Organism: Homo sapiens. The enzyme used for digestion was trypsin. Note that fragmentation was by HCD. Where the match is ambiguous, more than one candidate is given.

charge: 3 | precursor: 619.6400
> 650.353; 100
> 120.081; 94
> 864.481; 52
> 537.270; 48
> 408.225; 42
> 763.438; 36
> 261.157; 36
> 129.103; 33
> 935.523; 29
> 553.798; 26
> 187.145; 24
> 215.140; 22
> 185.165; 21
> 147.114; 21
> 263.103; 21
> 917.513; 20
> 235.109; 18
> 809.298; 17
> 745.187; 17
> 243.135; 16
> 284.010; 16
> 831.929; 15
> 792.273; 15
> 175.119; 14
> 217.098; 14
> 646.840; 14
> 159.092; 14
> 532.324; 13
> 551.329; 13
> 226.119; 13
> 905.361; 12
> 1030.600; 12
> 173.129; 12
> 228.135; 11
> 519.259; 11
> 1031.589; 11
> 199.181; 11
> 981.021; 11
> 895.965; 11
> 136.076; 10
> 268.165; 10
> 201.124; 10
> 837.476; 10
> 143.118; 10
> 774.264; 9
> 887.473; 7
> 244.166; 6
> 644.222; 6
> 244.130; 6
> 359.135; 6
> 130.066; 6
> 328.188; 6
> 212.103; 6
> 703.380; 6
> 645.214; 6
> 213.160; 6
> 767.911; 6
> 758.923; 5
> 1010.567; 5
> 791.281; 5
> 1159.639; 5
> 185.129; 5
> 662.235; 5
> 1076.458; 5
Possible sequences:
1. FDDNSTELATLIEFNK [99%]
Molecular formula: C82H125N19O30; Calculated mass: 1855.8840 Da; Cleavages seen: 10 of 15; Organism: Homo sapiens; Precursor neutral mass: 1855.898 Da; Order not shown by the fragments: F1-D2, D3-E7
Peak annotations: y5 = 650.353; immonium F = 120.081; y7 = 864.481; y4 = 537.270; y3 = 408.225; y6 = 763.438; y2 = 261.157; y1-H2O = 129.103; y8 = 935.523; int(TL-CO) = 187.145; int(TL) = 215.140; y1 = 147.114; b2 = 263.103; y8-H2O = 917.513; a2 = 235.109; b7 = 809.298; int(EL) = 243.135; b7-NH3 = 792.273; b8-NH3 = 905.361; y9-H2O = 1030.600; y4-H2O = 519.259; y9-NH3 = 1031.589; y2-NH3 = 244.130; b7-H2O = 791.281; y10-H2O = 1159.639; int(LA) = 185.129; b10-H2O = 1076.458